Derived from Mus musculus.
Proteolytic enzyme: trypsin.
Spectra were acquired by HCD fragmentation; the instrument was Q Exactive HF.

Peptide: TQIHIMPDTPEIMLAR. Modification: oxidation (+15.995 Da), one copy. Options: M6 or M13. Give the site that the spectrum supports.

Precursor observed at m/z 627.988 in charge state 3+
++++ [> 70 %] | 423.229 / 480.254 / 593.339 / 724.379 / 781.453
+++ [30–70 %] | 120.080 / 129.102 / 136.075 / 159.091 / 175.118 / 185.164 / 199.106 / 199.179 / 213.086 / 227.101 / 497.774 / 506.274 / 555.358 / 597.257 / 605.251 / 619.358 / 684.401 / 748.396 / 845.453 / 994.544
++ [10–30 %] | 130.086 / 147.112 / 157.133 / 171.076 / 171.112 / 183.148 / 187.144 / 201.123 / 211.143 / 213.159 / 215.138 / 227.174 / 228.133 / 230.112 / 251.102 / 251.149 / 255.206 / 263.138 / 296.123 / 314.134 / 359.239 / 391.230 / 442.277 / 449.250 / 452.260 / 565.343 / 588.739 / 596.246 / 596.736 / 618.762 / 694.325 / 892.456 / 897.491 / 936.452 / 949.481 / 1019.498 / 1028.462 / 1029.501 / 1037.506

The modified residue is M13: TQIHIMPDTPEIM(+15.99)LAR. Evidence: y7^2 at 423.229, b6 at 724.379 and y7 at 845.453. Fits M13. Does not fit M6.

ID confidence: 99%
Matched peaks:
y1	175.118
y3	359.239
y4	506.274
y5	619.358
y6	748.396
y7	845.453
y7^2	423.229
b2	230.112
b4	480.254
b5	593.339
b6	724.379
b8	936.452
b9	1037.506
y4-64	442.277
y5-64	555.358
y6-64	684.401
y7-64	781.453
y7-64^2	391.230
b2-17	213.086
b9-18	1019.498
a4	452.260
a5	565.343
int PDT-18	296.123
int PDT	314.134